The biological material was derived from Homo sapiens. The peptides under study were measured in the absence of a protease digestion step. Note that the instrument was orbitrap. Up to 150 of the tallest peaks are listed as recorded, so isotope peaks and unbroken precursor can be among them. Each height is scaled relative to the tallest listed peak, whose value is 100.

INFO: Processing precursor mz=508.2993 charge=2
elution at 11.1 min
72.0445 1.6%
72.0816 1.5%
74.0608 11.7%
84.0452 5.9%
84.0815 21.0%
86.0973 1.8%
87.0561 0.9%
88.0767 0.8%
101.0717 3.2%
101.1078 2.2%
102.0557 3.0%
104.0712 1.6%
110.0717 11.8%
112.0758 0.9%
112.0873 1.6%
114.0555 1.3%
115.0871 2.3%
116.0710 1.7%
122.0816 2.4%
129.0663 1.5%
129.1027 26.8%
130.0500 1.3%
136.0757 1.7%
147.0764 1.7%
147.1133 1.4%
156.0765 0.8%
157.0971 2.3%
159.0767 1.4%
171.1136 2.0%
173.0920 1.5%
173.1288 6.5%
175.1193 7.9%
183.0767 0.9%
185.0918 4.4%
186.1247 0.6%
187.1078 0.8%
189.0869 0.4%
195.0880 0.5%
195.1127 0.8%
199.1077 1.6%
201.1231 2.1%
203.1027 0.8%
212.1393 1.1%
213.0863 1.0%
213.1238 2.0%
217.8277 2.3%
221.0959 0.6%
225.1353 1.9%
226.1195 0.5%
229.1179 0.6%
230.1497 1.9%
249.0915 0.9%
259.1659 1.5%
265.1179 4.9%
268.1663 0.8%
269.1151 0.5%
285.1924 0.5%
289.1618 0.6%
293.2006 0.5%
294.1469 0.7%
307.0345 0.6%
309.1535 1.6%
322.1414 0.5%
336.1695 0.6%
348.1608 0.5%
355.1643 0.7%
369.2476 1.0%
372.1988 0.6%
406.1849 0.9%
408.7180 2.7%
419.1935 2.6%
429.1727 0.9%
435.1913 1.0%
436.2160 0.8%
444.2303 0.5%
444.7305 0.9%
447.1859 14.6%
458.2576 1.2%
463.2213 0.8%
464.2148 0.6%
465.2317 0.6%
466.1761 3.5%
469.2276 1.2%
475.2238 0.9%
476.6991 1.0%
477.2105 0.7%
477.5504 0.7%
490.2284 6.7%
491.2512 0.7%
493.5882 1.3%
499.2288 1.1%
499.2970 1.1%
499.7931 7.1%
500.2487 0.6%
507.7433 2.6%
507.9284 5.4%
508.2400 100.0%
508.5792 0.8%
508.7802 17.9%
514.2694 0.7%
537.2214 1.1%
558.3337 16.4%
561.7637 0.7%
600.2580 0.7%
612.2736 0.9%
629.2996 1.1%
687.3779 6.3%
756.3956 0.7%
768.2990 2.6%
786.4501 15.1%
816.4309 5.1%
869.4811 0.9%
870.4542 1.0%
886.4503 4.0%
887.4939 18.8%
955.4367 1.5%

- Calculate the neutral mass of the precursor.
  Computed: 1014.584 Da. Method: (m/z − 1.00728) × 2.

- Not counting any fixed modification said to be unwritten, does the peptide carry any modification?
  No.

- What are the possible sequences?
  1. KTVEPTGKR | good

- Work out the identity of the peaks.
  immonium K-NH3 at 84.0815, y8 at 887.4939, y5 at 558.3337, y7 at 786.4501, immonium T at 74.0608, y1 at 175.1193, p-NH3 2+ at 499.7931, y6 at 687.3779, immonium E-H2O at 84.0452, immonium E at 102.0557, a1 at 101.1078, b2-NH3 at 213.1238, b2 at 230.1497, immonium R-NH3 at 112.0873, immonium V at 72.0816, b4 at 458.2576, b2-H2O at 212.1393, p-H2O 2+ at 499.2970, y8-NH3 at 870.4542, y8-H2O at 869.4811

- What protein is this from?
  RNA-binding protein RO60 (RO60, P10155), residues 362 to 370.

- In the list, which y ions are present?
  y1, y5, y6, y7 and y8.

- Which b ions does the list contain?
  b2 and b4.